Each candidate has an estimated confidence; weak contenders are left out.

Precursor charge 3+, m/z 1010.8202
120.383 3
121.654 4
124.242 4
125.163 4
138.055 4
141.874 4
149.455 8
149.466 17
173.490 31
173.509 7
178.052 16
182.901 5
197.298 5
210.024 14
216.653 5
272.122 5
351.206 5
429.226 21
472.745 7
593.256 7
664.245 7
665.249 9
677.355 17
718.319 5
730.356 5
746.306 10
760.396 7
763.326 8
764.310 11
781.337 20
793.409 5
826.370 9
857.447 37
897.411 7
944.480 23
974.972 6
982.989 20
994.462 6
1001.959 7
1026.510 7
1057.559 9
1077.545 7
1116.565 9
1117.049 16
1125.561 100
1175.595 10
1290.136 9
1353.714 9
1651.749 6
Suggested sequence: TSTYDNVPTSPQSQGNPAGALSPPASDSKR
P(correct): 90%
Chemical formula: C126H200N38O49 | Monoisotopic mass: 3029.4326 Da | Cleavages seen: 8 of 29 | Observed mass: 3029.439 Da | Stretches of unproven order: T1-V7, P8-T9, P11-N16, P17-A20, P24-R30
Assigned peaks: 272.122 [b3-18] | 429.226 [y8(2+)] | 472.745 [y9(2+)] | 677.355 [y14(2+)] | 760.396 [y7] | 763.326 [b7-18] | 764.310 [b7-17] | 781.337 [b7] | 857.447 [y8] | 944.480 [y9] | 982.989 [y20(2+)] | 1026.510 [y21(2+)] | 1057.559 [y10] | 1116.565 [y23-18(2+)] | 1117.049 [y23-17(2+)] | 1125.561 [y23(2+)] | 1353.714 [y14]

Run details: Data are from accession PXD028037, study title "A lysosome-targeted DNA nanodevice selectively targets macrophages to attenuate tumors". Derived from Mus musculus. Protease: trypsin. Note that the data were acquired on Orbitrap Fusion Lumos with HCD fragmentation.